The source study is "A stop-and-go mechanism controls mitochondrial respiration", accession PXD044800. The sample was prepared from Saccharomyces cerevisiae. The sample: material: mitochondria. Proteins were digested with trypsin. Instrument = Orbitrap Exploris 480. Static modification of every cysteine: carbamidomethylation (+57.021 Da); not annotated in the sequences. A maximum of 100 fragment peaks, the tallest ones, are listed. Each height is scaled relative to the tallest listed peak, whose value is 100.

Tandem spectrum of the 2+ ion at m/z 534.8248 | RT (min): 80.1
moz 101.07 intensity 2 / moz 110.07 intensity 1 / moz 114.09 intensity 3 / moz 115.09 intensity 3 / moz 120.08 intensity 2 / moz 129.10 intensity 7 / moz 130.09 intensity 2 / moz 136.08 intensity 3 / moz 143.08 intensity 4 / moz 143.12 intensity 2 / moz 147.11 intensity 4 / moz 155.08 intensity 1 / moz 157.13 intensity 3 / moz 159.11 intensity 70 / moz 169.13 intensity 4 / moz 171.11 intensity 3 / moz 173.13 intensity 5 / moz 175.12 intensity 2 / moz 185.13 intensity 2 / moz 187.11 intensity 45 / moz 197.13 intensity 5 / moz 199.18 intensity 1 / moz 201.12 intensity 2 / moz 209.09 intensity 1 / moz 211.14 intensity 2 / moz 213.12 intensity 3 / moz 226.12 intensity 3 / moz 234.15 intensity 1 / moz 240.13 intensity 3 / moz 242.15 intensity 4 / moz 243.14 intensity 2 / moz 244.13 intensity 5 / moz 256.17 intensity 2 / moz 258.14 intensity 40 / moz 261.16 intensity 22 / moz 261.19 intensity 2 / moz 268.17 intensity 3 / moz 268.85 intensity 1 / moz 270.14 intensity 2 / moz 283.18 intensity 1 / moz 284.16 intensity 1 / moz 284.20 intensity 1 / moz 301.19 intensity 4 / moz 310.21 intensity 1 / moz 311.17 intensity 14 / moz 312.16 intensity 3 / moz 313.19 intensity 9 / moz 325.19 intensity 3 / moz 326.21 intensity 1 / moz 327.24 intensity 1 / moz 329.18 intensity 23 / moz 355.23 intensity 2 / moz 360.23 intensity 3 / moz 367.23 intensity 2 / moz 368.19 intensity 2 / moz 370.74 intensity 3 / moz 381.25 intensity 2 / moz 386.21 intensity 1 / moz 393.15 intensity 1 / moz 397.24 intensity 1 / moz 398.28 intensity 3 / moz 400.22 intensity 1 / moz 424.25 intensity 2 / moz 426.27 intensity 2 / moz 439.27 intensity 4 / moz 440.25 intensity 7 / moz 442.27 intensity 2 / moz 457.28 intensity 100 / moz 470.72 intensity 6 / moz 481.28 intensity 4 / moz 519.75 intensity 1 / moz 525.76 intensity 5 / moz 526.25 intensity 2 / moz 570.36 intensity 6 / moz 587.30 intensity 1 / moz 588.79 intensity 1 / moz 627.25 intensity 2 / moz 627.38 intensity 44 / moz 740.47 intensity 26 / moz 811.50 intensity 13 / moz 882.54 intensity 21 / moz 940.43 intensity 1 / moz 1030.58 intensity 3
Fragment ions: 147.11 = y1+ +K | 261.16 = y2+ +N | 360.23 = y3+ +V | 457.28 = y4+ +P | 570.36 = y5+ +I | 627.38 = y6+ +G | 740.47 = y7+ +I | 370.74 = y7++ | 811.50 = y8+ +A | 882.54 = y9+ +A | 187.11 = b2+ +SV | 258.14 = b3+ +A | 329.18 = b4+ +A | 442.27 = b5+ +I | 129.10 = y1-H2O+ | 130.09 = y1-NH3+ | 243.14 = y2-H2O+ | 244.13 = y2-NH3+ | 439.27 = y4-H2O+ | 440.25 = y4-NH3+ | 240.13 = b3-H2O+ | 311.17 = b4-H2O+ | 424.25 = b5-H2O+ | 481.28 = b6-H2O+ | 159.11 = a2+ | 301.19 = a4+ | 115.09 = AA-CO internal | 143.08 = AA internal | 143.12 = VA-CO internal | 157.13 = AI-CO internal | 169.13 = PV-CO internal | 171.11 = VA internal | 185.13 = AI internal | 197.13 = PV internal | 211.14 = IP internal | 242.15 = VAA internal | 256.17 = AAI internal | 268.17 = GIP internal | 284.20 = IGI internal | 310.21 = IPV internal | 313.19 = AAIG internal | 355.23 = VAAI internal | 367.23 = GIPV internal | 381.25 = IGIP internal
Candidates:
  SVAAIGIPVNK | 0.99
Molecular formula: C48H85N13O14 | Calculated mass: 1067.6339 Da | Error: +1.1 ppm | Share of listed intensity explained: 87% | Bonds covered: 9 of 10 | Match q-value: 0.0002 | Protein's organism: Saccharomyces cerevisiae | Cleavage: one end was not made by the enzyme